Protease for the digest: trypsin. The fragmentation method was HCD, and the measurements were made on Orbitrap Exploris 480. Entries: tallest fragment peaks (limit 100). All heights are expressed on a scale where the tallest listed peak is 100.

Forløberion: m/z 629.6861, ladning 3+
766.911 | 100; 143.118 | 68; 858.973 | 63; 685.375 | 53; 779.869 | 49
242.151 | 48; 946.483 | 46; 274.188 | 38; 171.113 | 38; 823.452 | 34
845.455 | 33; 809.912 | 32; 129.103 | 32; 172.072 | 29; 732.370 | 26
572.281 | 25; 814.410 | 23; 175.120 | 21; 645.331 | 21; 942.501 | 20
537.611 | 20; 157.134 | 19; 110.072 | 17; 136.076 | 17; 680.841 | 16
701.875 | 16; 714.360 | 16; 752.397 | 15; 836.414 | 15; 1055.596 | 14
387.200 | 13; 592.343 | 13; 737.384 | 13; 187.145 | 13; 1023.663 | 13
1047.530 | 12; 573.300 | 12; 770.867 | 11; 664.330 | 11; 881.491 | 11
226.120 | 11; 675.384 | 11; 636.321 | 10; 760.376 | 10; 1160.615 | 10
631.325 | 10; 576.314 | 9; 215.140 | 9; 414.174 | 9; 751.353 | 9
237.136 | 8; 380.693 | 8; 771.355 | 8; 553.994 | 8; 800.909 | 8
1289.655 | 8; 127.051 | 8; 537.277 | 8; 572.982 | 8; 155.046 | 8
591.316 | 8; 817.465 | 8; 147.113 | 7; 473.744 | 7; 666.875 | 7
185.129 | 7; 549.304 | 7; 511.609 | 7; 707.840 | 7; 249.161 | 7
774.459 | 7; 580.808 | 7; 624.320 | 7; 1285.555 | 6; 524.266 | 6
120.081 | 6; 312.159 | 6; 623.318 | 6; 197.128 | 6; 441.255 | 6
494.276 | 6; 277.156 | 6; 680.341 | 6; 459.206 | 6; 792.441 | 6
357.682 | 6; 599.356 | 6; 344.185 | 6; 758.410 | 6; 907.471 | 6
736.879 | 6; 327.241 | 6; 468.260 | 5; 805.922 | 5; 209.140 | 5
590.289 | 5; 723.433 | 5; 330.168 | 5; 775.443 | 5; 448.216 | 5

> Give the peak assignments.
175.120: y1 +R | 387.200: y3 +PD | 572.281: y5 +GQ | 814.410: y7 +EL | 942.501: y8 +K | 1055.596: y9 +L | 592.343: y10++ +K | 766.911: y13++ +YGE | 823.452: y14++ +I | 549.304: y14+++ | 858.973: y15++ +A | 572.982: y15+++ | 171.113: b2 +GI | 242.151: b3 +A | 143.118: a2 | 136.076: imm. Y

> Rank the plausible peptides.
#1 GIAIYGEKLKELGQPDR (prob. 99%)
Probable second peptide in the scan: DRPVYTLLGSSGPEHDKQFDVR, 4+, precursor 629.82. Ions: 274.188: y2 | 468.260: b4 | 631.325: b5 | 732.370: b6 | 792.441: y6 | 845.455: b7 | 907.471: y7